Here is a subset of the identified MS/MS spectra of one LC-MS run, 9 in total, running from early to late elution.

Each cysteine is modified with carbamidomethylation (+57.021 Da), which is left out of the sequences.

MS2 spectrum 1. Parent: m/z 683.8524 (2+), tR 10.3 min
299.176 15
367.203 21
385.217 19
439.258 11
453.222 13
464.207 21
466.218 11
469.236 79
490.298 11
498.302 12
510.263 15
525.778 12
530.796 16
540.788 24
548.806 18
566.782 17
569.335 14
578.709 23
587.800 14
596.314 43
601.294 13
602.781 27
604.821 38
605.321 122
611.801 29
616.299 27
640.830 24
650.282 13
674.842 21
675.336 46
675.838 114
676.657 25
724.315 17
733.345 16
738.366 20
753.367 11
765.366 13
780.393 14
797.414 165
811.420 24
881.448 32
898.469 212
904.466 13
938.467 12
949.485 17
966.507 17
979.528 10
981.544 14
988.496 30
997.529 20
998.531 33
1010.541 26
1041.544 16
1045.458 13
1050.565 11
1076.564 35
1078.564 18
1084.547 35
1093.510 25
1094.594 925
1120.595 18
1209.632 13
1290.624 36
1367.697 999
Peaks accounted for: 1094.594 -> y11+, 898.469 -> y9+, 797.414 -> y8+, 469.236 -> b5+, 675.336 -> parent-NH3++, 596.314 -> y12-NH3++, 604.821 -> y12++, 1076.564 -> y11-H2O+, 881.448 -> y9-NH3+, 367.203 -> y3-H2O+, 674.842 -> parent-H2O++, 997.529 -> y10+, 385.217 -> y3+, 724.315 -> b8-NH3+, 780.393 -> y8-NH3+, 569.335 -> y5+, 498.302 -> y4+, 979.528 -> y10-H2O+
Call: SANPVTNGGALTHK, 0.99
Modifications: none | Molecular formula: C57H95N19O20 | Mass error: -7.2 ppm | Bonds covered: 8 of 13 | Order taken from the database: S1-A2, N7-G9, T12-K14

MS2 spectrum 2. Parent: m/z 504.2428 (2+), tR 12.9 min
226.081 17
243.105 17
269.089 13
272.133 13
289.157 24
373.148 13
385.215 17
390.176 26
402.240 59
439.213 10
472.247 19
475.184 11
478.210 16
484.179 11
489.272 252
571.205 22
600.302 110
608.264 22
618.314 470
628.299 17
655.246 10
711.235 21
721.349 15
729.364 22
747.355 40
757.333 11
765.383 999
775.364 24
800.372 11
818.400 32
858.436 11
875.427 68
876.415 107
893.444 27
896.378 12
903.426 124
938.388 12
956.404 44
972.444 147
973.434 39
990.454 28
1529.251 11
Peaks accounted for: 765.383 -> y6+, 618.314 -> y5+, 489.272 -> y4+, 600.302 -> y5-H2O+, 876.415 -> y7-NH3+, 875.427 -> y7-H2O+, 402.240 -> y3+, 747.355 -> y6-H2O+, 893.444 -> y7+, 390.176 -> b3+, 289.157 -> y2+, 472.247 -> y4-NH3+, 226.081 -> b2-NH3+, 385.215 -> y3-NH3+, 243.105 -> b2+, 373.148 -> b3-NH3+, 272.133 -> y2-NH3+
Call: NQFESLNR, 0.99
Modifications: none | Molecular formula: C42H66N14O15 | Mass error: -12.1 ppm | Bonds covered: 6 of 7 | Order taken from the database: N7-R8

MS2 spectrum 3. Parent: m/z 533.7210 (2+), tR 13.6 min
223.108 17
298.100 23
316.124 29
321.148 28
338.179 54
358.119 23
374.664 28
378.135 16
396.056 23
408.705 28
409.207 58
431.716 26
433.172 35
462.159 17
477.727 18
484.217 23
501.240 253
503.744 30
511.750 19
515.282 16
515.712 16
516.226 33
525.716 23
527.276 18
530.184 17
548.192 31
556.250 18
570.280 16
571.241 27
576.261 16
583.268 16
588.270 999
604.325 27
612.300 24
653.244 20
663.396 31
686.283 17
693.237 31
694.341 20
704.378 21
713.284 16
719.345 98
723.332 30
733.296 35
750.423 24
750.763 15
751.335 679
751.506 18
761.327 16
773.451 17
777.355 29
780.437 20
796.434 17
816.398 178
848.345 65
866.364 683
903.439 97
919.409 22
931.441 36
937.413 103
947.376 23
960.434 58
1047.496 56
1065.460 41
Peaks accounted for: 588.270 -> y4+, 866.364 -> y6+, 751.335 -> y5+, 501.240 -> y3+, 937.413 -> y7+, 848.345 -> y6-H2O+, 338.179 -> y2+, 548.192 -> b5-H2O+, 321.148 -> y2-NH3+, 571.241 -> y4-NH3+, 298.100 -> b3-H2O+, 484.217 -> y3-NH3+
Call: EADYSYYR, 0.99
Modifications: none | Molecular formula: C48H63N11O17 | Mass error: -12.1 ppm | Bonds covered: 6 of 7 | Order taken from the database: Y7-R8

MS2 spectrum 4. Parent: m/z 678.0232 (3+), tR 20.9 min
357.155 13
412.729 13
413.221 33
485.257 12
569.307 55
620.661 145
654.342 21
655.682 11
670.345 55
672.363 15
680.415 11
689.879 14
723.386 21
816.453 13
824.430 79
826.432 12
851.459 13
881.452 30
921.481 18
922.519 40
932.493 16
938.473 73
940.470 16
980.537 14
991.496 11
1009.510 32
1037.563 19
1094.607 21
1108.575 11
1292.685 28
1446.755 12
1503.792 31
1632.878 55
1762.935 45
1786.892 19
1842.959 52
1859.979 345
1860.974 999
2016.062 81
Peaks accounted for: 1859.979 -> y19+, 620.661 -> y19+++, 824.430 -> y8+, 938.473 -> y10+, 569.307 -> y5+, 1842.959 -> y19-NH3+, 1762.935 -> y18+, 1009.510 -> y11+, 881.452 -> y9+, 1094.607 -> b11+, 723.386 -> b16-H2O++, 921.481 -> y19-H2O++, 816.453 -> y17++, 357.155 -> int PMQ, 991.496 -> y11-H2O+, 1108.575 -> y12+
Call: ATPMQKPGLVAGGPGTPPPMK, 0.90
Modifications: none | Molecular formula: C90H150N24O25S2 | Mass error: -8.2 ppm | Bonds covered: 9 of 20 | Order taken from the database: A1-T2, Q5-L9, P14-T16, P17-K21

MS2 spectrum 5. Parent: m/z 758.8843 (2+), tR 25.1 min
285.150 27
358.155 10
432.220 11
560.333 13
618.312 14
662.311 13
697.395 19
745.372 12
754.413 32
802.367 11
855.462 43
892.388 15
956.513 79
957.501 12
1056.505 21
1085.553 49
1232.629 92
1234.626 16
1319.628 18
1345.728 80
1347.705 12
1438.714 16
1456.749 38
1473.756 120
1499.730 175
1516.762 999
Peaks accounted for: 1516.762 -> parent+, 1232.629 -> y11+, 956.513 -> y9+, 1085.553 -> y10+, 855.462 -> y8+, 754.413 -> y7+, 285.150 -> b2+, 1056.505 -> b9+, 697.395 -> y6+, 560.333 -> y5+, 662.311 -> b5+, 802.367 -> b7-H2O+, 432.220 -> b3+
Call: [Carbamyl]-QIFETTGHVQSVK, 0.85
Modifications: carbamylation on the N-terminus | Molecular formula: C66H105N19O22 | Mass error: -9.3 ppm | Bonds covered: 8 of 12 | Order taken from the database: Q1-I2, Q10-K13

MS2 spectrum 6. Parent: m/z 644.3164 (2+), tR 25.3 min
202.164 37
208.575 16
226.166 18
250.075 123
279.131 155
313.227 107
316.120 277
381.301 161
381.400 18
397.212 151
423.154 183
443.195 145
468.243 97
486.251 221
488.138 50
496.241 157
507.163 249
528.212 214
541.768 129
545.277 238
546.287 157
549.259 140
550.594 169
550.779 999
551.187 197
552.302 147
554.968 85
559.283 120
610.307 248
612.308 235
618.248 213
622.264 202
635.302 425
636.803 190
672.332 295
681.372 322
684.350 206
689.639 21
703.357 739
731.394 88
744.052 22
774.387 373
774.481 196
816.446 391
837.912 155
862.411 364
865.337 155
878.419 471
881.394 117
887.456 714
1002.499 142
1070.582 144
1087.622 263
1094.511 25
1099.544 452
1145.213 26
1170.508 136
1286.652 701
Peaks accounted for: 703.357 -> y6+, 887.456 -> y8+, 1099.544 -> y10+, 774.387 -> y7+, 672.332 -> b7+, 545.277 -> y4+, 496.241 -> b5-H2O+, 1002.499 -> y9+, 541.768 -> y10-NH3++
Call: STPDLASAPSWR, 0.99
Modifications: none | Molecular formula: C56H86N16O19 | Mass error: -5.6 ppm | Bonds covered: 7 of 11 | Order taken from the database: S1-T2, P9-R12

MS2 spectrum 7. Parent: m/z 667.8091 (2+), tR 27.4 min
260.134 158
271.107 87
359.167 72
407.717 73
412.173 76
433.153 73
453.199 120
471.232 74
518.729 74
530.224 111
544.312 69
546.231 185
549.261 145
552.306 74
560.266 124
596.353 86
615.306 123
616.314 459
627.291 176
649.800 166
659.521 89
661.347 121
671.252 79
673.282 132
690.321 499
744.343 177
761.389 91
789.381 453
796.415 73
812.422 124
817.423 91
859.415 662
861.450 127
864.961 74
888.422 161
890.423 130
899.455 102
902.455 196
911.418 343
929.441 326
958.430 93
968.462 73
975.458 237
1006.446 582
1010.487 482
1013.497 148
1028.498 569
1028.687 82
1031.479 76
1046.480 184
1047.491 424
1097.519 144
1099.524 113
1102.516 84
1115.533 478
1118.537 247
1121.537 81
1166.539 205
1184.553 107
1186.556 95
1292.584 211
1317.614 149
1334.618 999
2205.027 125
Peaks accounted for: 1334.618 -> parent+, 1028.498 -> b9+, 690.321 -> y6+, 1010.487 -> b9-H2O+, 1115.533 -> b10+, 789.381 -> y7+, 911.418 -> b8-H2O+, 929.441 -> b8+, 1118.537 -> y10+, 902.455 -> y8+, 546.231 -> b5+, 627.291 -> b6-H2O+, 1013.497 -> y9-H2O+, 549.261 -> b10-H2O++, 1097.519 -> b10-H2O+, 673.282 -> y6-NH3+, 1184.553 -> b11-H2O+, 471.232 -> int HFVS, 433.153 -> b4+
Call: ESSELVHFVSSN, 0.99
Modifications: none | Molecular formula: C57H87N15O22 | Mass error: -8.5 ppm | Bonds covered: 7 of 11 | Order taken from the database: E1-S2, S3-E4, H7-F8, S11-N12

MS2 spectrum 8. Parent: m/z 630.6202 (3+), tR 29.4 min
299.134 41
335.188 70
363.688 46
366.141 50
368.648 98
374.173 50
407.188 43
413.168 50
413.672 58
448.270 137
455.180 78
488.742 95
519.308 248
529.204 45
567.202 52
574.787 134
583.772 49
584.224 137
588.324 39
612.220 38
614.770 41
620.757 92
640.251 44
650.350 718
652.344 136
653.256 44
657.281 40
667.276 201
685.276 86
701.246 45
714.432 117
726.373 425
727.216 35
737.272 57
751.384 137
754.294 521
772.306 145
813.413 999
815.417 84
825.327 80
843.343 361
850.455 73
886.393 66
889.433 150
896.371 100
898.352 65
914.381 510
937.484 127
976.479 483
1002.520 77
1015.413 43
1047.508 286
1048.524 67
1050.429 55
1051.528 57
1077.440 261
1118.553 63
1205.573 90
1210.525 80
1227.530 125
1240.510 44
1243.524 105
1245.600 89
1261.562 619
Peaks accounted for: 813.413 -> y7+, 650.350 -> y6+, 754.294 -> b8-H2O+, 914.381 -> b10+, 976.479 -> y8+, 843.343 -> b9+, 1047.508 -> y9+, 1077.440 -> b11+, 519.308 -> y5+, 667.276 -> b7-H2O+, 772.306 -> b8+, 584.224 -> b6+, 448.270 -> y4+, 896.371 -> b10-H2O+, 488.742 -> y8++, 1205.573 -> y11+, 685.276 -> b7+, 825.327 -> b9-H2O+, 455.180 -> b5+, 335.188 -> y3+, 1118.553 -> y10+, 567.202 -> b6-NH3+, 1240.510 -> b12+, 657.281 -> a7+
Call: PADGNETSAAYYMALTSK, 0.99
Modifications: none | Molecular formula: C81H124N20O30S | Mass error: -6.6 ppm | Bonds covered: 11 of 17 | Order taken from the database: P1-N5, T16-K18

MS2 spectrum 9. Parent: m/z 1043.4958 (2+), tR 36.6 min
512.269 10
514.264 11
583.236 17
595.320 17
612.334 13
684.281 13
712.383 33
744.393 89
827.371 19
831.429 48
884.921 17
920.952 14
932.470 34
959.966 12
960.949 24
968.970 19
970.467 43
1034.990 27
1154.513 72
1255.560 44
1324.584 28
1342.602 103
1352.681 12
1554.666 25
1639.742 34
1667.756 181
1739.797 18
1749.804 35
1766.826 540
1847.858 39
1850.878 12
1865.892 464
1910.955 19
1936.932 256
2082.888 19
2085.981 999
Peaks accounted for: 2085.981 -> parent+, 1766.826 -> b17+, 1865.892 -> b18+, 1936.932 -> b19+, 1667.756 -> b16+, 1342.602 -> b13+, 744.393 -> y7+, 1154.513 -> b11+, 831.429 -> y8+, 1255.560 -> b12+, 1847.858 -> b18-H2O+, 1749.804 -> b17-NH3+, 932.470 -> y9+, 1324.584 -> b13-H2O+, 1034.990 -> parent-NH3++, 1554.666 -> b15+, 968.970 -> b19++, 884.921 -> y17-NH3++, 583.236 -> b6+, 684.281 -> b7+, 959.966 -> b19-H2O++
Call: NDANPATHSFVTSPDLVVAM, 0.90
Modifications: none | Molecular formula: C90H140N24O31S | Mass error: -3.2 ppm | Bonds covered: 10 of 19 | Order taken from the database: N1-A6, H8-V11, P14-D15

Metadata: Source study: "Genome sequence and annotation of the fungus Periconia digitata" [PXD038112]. The sample was prepared from Periconia digitata. Sample details: strain: Y3 (CNCM I-4278); material: mycelium. Digestion: trypsin. The instrument was timsTOF Pro.